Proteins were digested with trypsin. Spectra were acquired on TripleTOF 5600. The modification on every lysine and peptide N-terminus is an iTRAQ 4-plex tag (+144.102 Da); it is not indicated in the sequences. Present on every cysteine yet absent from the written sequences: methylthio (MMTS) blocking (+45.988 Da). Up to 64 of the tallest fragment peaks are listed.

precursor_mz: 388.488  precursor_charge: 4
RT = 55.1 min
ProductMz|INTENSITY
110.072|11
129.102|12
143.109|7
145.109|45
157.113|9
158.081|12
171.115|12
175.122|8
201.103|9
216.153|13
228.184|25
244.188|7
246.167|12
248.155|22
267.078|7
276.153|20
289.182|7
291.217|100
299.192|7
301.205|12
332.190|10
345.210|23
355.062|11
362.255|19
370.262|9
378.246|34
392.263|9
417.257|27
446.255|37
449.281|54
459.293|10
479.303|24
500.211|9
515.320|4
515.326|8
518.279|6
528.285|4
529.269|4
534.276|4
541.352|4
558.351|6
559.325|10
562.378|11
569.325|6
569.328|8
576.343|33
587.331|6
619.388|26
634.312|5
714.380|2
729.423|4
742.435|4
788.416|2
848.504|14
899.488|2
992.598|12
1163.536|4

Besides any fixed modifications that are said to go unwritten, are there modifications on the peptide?
The answer is no.

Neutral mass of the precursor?
Applying (m/z − 1.00728) × 4 yields 1549.923 Da.

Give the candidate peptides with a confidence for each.
MLGISGKPTSK (0.99)

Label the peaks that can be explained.
291.217 -> y1, 145.109 -> intact tag, 446.255 -> b3, 378.246 -> y2, 576.343 -> y4, 417.257 -> int SGK, 479.303 -> y3, 248.155 -> a1, 276.153 -> b1, 992.598 -> y7, 559.325 -> y4-NH3

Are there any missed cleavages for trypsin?
Count: 0.

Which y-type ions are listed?
y1, y2, y3, y4 and y7.

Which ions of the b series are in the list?
b1 and b3.

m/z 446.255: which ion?
It is b3 at m/z 446.255: the first 3 residues (MLG), charge 1+.